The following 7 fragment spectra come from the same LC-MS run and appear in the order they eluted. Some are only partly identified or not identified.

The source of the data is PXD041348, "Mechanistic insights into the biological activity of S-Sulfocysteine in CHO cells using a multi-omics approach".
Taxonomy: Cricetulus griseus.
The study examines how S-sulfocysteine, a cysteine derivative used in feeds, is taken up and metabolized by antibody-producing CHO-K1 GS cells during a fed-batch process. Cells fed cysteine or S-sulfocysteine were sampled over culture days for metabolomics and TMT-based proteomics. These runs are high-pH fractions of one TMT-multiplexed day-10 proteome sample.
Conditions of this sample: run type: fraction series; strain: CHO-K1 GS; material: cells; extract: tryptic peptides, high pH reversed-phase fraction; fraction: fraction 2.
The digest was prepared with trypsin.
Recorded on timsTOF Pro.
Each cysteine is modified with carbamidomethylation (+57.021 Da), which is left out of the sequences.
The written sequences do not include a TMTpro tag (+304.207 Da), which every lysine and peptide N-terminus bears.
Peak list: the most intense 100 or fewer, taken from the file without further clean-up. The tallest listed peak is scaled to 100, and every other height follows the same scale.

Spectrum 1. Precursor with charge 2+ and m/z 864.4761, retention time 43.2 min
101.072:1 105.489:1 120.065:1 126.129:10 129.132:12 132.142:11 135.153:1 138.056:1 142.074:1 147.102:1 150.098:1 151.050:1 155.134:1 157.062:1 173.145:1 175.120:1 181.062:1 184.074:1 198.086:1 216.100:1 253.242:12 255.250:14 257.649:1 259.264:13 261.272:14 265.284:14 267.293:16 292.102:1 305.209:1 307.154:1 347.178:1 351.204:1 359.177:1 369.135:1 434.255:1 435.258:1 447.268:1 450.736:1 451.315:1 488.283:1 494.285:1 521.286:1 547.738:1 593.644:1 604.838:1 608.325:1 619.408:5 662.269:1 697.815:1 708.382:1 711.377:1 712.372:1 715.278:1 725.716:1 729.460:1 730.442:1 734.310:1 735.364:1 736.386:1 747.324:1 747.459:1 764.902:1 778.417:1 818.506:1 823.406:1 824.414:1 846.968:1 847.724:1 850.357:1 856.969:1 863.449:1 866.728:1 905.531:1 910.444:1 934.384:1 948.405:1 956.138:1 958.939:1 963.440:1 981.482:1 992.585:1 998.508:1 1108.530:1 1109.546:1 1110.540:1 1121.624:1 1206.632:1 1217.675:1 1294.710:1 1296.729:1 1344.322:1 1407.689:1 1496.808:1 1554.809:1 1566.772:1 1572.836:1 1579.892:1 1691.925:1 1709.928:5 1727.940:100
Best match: ESSQSSAQPAK (confidence 60%)
Fragment matches:
  101.072 imm. Q
  126.129 reporter
  129.132 reporter
  132.142 reporter
  135.153 reporter
  434.255 b(1)
  435.258 b(1) iso1
  451.315 y(1)
  488.283 y(7)-NH3^2+
  521.286 b(2)
  608.325 b(3)
  619.408 y(3)
  708.382 a(4)
  729.460 y(4)-H2O
  730.442 y(4)-NH3
  736.386 b(4)
  747.459 y(4)
  818.506 y(5)
  823.406 b(5)
  824.414 b(5) iso1
  905.531 y(6)
  910.444 b(6)
  981.482 b(7)
  992.585 y(7)
  1109.546 b(8)
  1110.540 b(8) iso1
  1294.710 y(10)
  1727.940 prec

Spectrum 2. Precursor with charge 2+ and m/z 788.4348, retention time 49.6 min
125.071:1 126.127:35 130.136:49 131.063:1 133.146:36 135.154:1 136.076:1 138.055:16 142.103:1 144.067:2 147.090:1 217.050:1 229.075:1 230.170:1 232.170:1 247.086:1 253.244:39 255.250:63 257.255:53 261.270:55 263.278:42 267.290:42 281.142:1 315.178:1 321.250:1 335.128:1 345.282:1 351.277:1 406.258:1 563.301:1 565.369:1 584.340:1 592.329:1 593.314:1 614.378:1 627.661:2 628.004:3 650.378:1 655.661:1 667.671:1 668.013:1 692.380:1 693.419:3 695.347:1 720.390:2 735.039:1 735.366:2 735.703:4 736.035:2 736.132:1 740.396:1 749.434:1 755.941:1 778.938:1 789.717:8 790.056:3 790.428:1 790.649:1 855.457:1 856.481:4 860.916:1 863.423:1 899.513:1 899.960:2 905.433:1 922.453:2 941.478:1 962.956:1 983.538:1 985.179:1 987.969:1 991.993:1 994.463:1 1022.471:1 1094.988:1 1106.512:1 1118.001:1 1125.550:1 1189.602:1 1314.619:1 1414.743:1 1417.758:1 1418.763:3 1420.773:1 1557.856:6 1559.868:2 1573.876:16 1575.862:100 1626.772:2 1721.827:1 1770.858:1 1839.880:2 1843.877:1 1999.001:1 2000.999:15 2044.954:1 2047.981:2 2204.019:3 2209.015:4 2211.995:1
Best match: GTEQYQNK (confidence 90%)
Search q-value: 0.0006
Fragment matches:
  126.127 reporter
  130.136 reporter
  133.146 reporter
  135.154 reporter
  136.076 imm. Y
  565.369 y(2)
  592.329 b(3)
  693.419 y(3)
  720.390 b(4)
  856.481 y(4)
  994.463 b(6)-NH3
  1125.550 b(7)
  1575.862 prec

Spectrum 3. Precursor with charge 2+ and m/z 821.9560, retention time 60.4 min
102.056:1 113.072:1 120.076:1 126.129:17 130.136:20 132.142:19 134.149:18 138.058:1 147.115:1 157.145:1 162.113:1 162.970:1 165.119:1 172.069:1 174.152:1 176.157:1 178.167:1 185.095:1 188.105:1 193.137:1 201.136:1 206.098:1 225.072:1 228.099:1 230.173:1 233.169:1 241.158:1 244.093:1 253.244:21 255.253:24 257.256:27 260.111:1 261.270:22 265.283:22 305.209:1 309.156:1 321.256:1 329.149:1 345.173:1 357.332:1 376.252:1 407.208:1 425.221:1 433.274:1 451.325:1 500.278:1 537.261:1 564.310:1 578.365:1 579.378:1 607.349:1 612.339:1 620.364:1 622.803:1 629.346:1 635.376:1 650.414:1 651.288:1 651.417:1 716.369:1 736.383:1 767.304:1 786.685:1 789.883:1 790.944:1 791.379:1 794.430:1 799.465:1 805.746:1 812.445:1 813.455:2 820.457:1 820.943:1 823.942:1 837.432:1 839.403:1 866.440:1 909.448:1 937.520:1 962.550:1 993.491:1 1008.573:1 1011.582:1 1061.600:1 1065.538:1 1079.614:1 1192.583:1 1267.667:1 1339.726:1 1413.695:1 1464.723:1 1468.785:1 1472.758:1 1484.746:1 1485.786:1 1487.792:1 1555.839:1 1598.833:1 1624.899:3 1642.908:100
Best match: AGMATEQAQK (confidence 60%)
Fragment matches:
  102.056 imm. E
  126.129 reporter
  130.136 reporter
  132.142 reporter
  134.149 reporter
  376.252 b(1)
  433.274 b(2)
  451.325 y(1)
  564.310 b(3)
  579.378 y(2)
  650.414 y(3)
  651.417 y(3) iso1
  813.455 prec-NH3^2+
  993.491 b(7)
  1008.573 y(6)
  1061.600 y(7)-H2O
  1079.614 y(7)
  1192.583 b(9)
  1267.667 y(9)
  1642.908 prec

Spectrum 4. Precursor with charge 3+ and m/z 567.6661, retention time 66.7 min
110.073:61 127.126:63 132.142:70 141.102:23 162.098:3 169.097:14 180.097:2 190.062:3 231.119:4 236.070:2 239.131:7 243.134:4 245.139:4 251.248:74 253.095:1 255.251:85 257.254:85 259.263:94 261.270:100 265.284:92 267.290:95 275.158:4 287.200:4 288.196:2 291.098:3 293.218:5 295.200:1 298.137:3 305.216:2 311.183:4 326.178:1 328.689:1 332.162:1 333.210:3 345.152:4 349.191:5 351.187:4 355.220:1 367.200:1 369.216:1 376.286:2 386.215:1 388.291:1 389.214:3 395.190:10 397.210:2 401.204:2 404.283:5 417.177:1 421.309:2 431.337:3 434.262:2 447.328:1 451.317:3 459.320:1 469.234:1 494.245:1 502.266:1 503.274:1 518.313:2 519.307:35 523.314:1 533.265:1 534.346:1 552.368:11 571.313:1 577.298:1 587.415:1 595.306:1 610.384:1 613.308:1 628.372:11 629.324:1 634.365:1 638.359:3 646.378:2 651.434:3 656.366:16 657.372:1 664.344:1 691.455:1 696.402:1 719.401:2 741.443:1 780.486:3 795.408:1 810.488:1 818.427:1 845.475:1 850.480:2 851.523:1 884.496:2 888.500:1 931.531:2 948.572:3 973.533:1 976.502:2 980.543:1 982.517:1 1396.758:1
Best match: VDHPPAEVTK (confidence 99%)
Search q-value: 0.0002; Protein's organism: Cricetulus griseus
Fragment matches:
  110.073 imm. H
  127.126 reporter
  132.142 reporter
  305.216 whole tag
  328.689 b(3)^2+
  376.286 a(1)
  404.283 b(1)
  451.317 y(1)
  519.307 b(2)
  523.314 y(7)^2+
  552.368 y(2)
  628.372 a(3)
  638.359 b(3)-H2O
  651.434 y(3)
  656.366 b(3)
  657.372 b(3) iso1
  780.486 y(4)
  850.480 b(5)
  851.523 y(5)
  931.531 y(6)-NH3
  948.572 y(6)

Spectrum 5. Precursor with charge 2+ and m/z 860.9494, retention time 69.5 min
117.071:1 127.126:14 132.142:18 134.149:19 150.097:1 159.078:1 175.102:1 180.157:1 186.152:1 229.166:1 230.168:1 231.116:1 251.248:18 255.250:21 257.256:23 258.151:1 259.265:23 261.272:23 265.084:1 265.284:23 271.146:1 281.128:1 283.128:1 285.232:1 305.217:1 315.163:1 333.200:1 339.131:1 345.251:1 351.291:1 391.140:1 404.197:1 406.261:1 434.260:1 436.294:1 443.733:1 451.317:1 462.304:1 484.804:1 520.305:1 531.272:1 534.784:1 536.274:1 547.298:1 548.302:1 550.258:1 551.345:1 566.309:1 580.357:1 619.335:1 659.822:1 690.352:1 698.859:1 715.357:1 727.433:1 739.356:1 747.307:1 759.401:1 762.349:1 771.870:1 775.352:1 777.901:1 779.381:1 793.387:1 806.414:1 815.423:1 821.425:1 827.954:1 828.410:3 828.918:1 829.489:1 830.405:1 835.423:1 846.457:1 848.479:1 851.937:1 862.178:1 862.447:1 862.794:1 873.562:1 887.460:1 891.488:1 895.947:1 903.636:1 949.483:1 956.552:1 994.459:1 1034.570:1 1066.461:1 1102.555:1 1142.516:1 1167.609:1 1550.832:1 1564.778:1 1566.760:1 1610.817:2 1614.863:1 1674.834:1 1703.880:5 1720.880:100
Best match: ENASQCFEK (confidence 90%)
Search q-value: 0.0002; Protein's organism: Cricetulus griseus
Fragment matches:
  127.126 reporter
  132.142 reporter
  134.149 reporter
  305.217 whole tag
  406.261 a(1)
  434.260 b(1)
  451.317 y(1)
  520.305 a(2)
  531.272 b(2)-NH3
  548.302 b(2)
  580.357 y(2)
  619.335 b(3)
  727.433 y(3)
  851.937 prec-H2O^2+
  887.460 y(4)
  994.459 b(6)
  1102.555 y(6)
  1720.880 prec

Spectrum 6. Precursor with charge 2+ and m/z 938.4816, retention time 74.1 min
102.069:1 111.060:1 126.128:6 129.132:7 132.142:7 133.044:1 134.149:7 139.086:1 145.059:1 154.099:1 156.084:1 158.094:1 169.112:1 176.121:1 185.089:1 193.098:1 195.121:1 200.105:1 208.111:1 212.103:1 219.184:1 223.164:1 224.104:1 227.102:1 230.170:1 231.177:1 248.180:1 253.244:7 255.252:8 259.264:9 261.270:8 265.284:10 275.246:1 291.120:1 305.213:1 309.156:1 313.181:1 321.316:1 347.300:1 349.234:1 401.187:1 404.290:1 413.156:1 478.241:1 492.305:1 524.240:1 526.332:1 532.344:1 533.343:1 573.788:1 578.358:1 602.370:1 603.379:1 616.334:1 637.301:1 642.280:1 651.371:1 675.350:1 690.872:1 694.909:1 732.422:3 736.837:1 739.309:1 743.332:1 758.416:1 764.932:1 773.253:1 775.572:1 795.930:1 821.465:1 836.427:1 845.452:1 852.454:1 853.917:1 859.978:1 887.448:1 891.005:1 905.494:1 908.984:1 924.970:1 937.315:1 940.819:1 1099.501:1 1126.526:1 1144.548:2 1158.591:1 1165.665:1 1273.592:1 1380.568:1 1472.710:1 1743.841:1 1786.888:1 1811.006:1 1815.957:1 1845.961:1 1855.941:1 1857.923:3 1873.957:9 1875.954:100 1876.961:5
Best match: VQAEPPSCSLPSGSR (confidence 60%)
Fragment matches:
  126.128 reporter
  129.132 reporter
  132.142 reporter
  133.044 imm. C(cam)
  134.149 reporter
  158.094 y(1)-NH3
  305.213 whole tag
  404.290 b(1)
  524.240 y(10)^2+
  532.344 b(2)
  533.343 b(2) iso1
  616.334 y(6)
  637.301 y(12)^2+
  732.422 b(4)
  736.837 y(14)^2+
  1126.526 y(11)-H2O
  1144.548 y(11)
  1273.592 y(12)
  1875.954 prec
  1876.961 prec iso1

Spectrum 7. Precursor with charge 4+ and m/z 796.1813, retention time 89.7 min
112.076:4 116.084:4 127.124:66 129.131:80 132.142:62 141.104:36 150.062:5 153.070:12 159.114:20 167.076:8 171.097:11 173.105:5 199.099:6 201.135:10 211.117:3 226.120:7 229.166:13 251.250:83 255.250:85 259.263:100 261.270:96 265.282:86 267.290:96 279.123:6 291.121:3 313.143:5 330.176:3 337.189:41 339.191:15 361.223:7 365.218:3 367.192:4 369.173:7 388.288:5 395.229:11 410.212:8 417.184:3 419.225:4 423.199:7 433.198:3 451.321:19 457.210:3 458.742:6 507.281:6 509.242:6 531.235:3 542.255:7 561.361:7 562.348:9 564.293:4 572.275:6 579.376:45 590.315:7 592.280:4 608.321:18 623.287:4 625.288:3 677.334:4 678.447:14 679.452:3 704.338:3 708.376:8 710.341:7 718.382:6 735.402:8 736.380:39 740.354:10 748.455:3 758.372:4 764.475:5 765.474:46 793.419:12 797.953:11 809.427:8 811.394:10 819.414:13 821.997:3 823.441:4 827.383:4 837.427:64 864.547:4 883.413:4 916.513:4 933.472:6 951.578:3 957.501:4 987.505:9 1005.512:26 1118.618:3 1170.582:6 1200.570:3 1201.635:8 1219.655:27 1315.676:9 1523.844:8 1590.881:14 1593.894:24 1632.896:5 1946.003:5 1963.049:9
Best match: DSTQTPAITPQSQPATTNSSVSVQK (confidence 90%)
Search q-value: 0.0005; Protein's organism: Cricetulus griseus
Fragment matches:
  127.124 reporter
  129.131 reporter
  132.142 reporter
  451.321 y(1)
  507.281 b(2)
  562.348 y(2)-NH3
  579.376 y(2)
  590.315 b(3)-H2O
  608.321 b(3)
  678.447 y(3)
  679.452 y(3) iso1
  718.382 b(4)-H2O
  736.380 b(4)
  748.455 y(4)-NH3
  765.474 y(4)
  809.427 a(5)
  819.414 b(5)-H2O
  837.427 b(5)
  864.547 y(5)
  951.578 y(6)
  987.505 b(7)-H2O
  1005.512 b(7)
  1118.618 b(8)
  1201.635 b(9)-H2O
  1219.655 b(9)
  1632.896 y(13)-H2O
  1946.003 y(16)-NH3
  1963.049 y(16)